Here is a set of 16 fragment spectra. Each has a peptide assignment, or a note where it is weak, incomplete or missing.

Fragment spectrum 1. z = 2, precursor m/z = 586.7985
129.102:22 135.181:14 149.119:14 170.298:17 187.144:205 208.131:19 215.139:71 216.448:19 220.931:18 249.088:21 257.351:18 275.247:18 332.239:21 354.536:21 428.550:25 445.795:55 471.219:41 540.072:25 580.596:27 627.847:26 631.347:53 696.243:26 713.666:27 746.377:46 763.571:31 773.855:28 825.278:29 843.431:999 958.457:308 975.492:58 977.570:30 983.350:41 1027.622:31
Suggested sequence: TLDPDNAIASR (prob. 90%)
Error: -0.7 ppm; Bonds covered: 4 of 10; Stretches of unproven order: T1-L2, N6-R11
Peak assignments: a(2) 187.144; b(2) 215.139; y(9)-NH3++ 471.219; y(6) 631.347; y(7) 746.377; y(8) 843.431; y(9) 958.457

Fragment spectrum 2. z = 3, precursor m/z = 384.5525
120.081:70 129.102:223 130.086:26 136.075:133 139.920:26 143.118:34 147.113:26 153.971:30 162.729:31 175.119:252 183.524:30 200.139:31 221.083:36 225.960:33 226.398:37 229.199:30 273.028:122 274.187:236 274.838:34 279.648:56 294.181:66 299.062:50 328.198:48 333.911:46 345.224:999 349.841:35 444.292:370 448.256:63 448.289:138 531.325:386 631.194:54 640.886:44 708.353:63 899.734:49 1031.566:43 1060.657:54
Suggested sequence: LKESYSVAVR (prob. 98%)
Error: +0.9 ppm; Bonds covered: 5 of 9; Stretches of unproven order: L1-Y5
Peak assignments: immonium Y 136.075; y(1) 175.119; y(2) 274.187; y(3)-NH3 328.198; y(3) 345.224; y(4) 444.292; y(5) 531.325; b(6) 708.353

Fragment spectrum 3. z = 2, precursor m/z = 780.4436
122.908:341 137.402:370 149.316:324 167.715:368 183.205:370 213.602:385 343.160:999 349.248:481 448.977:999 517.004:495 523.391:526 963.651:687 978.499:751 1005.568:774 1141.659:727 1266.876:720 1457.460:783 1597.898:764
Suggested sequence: INDIVGNGIAGILYK (prob. 60%)
Peak assignments: b(3) 343.160; y(10) 1005.568

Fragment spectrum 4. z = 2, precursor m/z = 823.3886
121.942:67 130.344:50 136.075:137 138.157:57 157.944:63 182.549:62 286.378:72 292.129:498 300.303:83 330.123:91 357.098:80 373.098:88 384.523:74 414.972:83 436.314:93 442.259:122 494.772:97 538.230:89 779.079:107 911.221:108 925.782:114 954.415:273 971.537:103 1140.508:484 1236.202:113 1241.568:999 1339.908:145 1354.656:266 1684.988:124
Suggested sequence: YQITSVETYEQER (prob. 90%)
Error: -0.3 ppm; Bonds covered: 4 of 12; Stretches of unproven order: Y1-Q2, S5-V6, E7-R13
Peak assignments: immonium Y 136.075; b(2) 292.129; y(7) 954.415; y(9) 1140.508; y(10) 1241.568; y(11) 1354.656

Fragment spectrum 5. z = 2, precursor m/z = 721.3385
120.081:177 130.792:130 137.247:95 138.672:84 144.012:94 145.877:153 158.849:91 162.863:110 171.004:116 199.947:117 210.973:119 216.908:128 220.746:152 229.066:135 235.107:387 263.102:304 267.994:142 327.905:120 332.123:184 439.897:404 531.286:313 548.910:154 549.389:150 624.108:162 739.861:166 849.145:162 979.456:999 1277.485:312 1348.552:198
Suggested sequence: DFSINNGYELNR (prob. 90%)
Error: -0.6 ppm; Bonds covered: 3 of 11; Stretches of unproven order: D1-F2, S3-I4, N5-Y8, E9-R12
Peak assignments: immonium F 120.081; a(2) 235.107; b(2) 263.102; b(3)-H2O 332.123; y(4) 531.286; y(8) 979.456

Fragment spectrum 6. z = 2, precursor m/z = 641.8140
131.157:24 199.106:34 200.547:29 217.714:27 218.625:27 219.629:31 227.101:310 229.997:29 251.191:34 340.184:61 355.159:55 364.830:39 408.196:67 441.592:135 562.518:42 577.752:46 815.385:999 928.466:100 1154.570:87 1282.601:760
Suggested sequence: GAPEIPEEDLGR (prob. 90%)
Error: -5.2 ppm; Bonds covered: 3 of 11; Stretches of unproven order: G1-A2, P3-E4, P6-R12
Peak assignments: PE-CO internal 199.106; PE internal 227.101; PEI internal 340.184; b(4) 355.159; y(7)++ 408.196; y(7) 815.385; y(8) 928.466; y(10) 1154.570

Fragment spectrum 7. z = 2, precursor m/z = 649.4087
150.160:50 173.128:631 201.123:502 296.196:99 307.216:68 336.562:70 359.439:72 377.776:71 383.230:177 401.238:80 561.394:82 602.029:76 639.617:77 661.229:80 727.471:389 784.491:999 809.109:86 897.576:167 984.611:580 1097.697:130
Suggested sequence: SILSLGPSLGIIK (prob. 90%)
Error: +0.9 ppm; Bonds covered: 5 of 12; Stretches of unproven order: S1-I2, P7-K13
Peak assignments: a(2) 173.128; b(2) 201.123; b(3)-H2O 296.196; b(4)-H2O 383.230; b(4) 401.238; y(7) 727.471; y(8) 784.491; y(9) 897.576; y(10) 984.611; y(11) 1097.697

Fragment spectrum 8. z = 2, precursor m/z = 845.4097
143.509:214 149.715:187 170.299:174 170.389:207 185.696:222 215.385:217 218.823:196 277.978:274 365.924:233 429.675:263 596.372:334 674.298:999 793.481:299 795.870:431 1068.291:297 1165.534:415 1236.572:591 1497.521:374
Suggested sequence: VPAWATYVQPEDEGK (prob. 90%)
Error: +0.1 ppm; Bonds covered: 4 of 14; Stretches of unproven order: P2-W4, T6-Q9, P10-K15
Peak assignments: y(6) 674.298; y(14)++ 795.870; y(10) 1165.534; y(11) 1236.572

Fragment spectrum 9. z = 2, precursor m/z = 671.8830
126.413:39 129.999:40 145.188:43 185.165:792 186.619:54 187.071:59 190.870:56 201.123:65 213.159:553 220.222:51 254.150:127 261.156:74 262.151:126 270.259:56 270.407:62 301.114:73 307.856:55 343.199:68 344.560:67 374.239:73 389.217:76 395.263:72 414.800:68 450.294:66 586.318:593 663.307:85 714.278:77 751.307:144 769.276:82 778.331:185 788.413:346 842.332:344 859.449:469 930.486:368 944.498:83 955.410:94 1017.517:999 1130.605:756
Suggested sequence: VIISAATTPNVEK (prob. 99%)
Error: +0.8 ppm; Bonds covered: 6 of 12; Stretches of unproven order: V1-I2, P9-K13
Peak assignments: a(2) 185.165; IS internal 201.123; b(2) 213.159; ISAA internal 343.199; b(4)-H2O 395.263; y(5) 586.318; y(7) 788.413; y(8) 859.449; y(9) 930.486; y(10) 1017.517; y(11) 1130.605

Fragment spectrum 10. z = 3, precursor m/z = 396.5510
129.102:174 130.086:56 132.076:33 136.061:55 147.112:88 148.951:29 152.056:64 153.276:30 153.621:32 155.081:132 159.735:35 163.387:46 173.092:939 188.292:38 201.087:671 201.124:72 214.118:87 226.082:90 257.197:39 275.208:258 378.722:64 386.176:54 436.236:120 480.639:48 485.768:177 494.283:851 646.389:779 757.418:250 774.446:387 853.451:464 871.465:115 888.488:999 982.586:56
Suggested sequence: AEVNQGNTVKK (prob. 99%)
Error: +0.5 ppm; Bonds covered: 6 of 10; Stretches of unproven order: A1-E2, G6-V9
Peak assignments: y(1)-H2O 129.102; y(1)-NH3 130.086; y(1) 147.112; a(2) 173.092; b(2) 201.087; TV internal 201.124; VN internal 214.118; y(2)-H2O 257.197; y(2) 275.208; y(7)-H2O++ 378.722; y(8)-NH3++ 436.236; y(9)-NH3++ 485.768; y(9)++ 494.283; y(6) 646.389; y(7)-NH3 757.418; y(7) 774.446; y(8)-NH3 871.465; y(8) 888.488

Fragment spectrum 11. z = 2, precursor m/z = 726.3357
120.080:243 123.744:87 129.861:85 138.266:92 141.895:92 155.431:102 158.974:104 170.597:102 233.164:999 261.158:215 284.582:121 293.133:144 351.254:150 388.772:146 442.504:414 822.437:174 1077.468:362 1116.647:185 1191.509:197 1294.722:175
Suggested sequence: LFQDLDSDQENK (prob. 60%)
Peak assignments: immonium F 120.080; a(2) 233.164; b(2) 261.158; b(10) 1191.509

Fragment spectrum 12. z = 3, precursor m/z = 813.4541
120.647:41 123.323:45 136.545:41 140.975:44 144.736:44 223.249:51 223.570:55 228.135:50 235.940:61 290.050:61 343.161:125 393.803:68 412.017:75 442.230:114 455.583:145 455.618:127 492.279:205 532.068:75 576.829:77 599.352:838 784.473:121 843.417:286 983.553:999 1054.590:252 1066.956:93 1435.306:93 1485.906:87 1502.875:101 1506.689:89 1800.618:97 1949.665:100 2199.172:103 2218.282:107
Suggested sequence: DLNVVGFGLIGWLAPSSIPAINGK (prob. 60%)
Peak assignments: LN internal 228.135; b(3) 343.161; b(4) 442.230; y(10)++ 492.279; y(6) 599.352; y(10) 983.553; y(11) 1054.590

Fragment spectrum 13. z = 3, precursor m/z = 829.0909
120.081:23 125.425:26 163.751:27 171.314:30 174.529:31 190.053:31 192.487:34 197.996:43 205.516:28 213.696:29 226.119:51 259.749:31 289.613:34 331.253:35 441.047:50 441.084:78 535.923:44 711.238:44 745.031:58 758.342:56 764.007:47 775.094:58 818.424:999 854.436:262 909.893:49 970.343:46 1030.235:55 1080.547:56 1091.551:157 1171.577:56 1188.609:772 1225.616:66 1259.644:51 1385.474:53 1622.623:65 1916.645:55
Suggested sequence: EGLQANQLPQFAPSSVPASSTVEK (prob. 60%)
Peak assignments: immonium F 120.081; PQ internal 226.119; y(8) 818.424; b(8) 854.436; y(11) 1091.551; y(12)-NH3 1171.577; y(12) 1188.609; y(13) 1259.644

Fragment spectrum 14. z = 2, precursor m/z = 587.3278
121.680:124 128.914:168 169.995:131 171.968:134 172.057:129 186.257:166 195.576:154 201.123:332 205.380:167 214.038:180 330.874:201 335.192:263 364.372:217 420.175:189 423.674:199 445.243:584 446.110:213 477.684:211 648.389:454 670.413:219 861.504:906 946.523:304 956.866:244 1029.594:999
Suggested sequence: SGPANVSLLSTK (prob. 90%)
Error: +0.8 ppm; Bonds covered: 4 of 11; Stretches of unproven order: S1-G2, P3-A4, N5-V6, S7-L9, S10-K12
Peak assignments: y(3) 335.192; y(6) 648.389; y(8) 861.504; y(10) 1029.594

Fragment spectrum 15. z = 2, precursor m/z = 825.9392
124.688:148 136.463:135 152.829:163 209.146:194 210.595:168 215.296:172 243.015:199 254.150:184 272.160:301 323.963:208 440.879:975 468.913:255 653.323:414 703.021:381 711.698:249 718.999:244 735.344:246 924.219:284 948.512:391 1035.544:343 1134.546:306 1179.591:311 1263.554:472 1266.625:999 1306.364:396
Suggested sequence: LSALSGSSPVVNFGTSK (prob. 90%)
Error: +0.8 ppm; Bonds covered: 6 of 16; Stretches of unproven order: L1-A3, G6-S7, P9-V11, N12-K17
Peak assignments: b(3)-H2O 254.150; b(3) 272.160; y(6) 653.323; y(9) 948.512; y(10) 1035.544; y(12) 1179.591; y(13) 1266.625

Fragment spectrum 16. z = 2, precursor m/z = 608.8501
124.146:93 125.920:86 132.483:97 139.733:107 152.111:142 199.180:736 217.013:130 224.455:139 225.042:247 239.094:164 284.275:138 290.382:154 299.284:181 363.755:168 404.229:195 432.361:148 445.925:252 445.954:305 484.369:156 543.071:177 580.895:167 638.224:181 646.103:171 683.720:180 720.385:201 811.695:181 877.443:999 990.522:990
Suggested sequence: LLISTGLDWAK (prob. 90%)
Error: -0.6 ppm; Bonds covered: 3 of 10; Stretches of unproven order: S4-D8, W9-K11
Peak assignments: a(2) 199.180; y(3) 404.229; y(8) 877.443; y(9) 990.522

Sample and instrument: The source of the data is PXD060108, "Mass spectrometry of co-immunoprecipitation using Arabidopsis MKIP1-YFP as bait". Biological source: Arabidopsis thaliana. Co-immunoprecipitation with anti-YFP beads coupled to shotgun proteomics was used to identify proteins bound to the plastid protein MKIP1 in Arabidopsis lines expressing MKIP1-YFP, with untransformed wild-type (Col-0) plants as controls. Three independent experiments with multiple replicate plants were analysed separately. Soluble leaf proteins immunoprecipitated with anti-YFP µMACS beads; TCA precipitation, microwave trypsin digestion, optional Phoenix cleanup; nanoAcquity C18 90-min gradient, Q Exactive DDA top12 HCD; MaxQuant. Enzymatic digestion was performed using trypsin. Instrument for these spectra: Q Exactive. Fragments with a clear isotope pattern were recalculated as singly charged ions.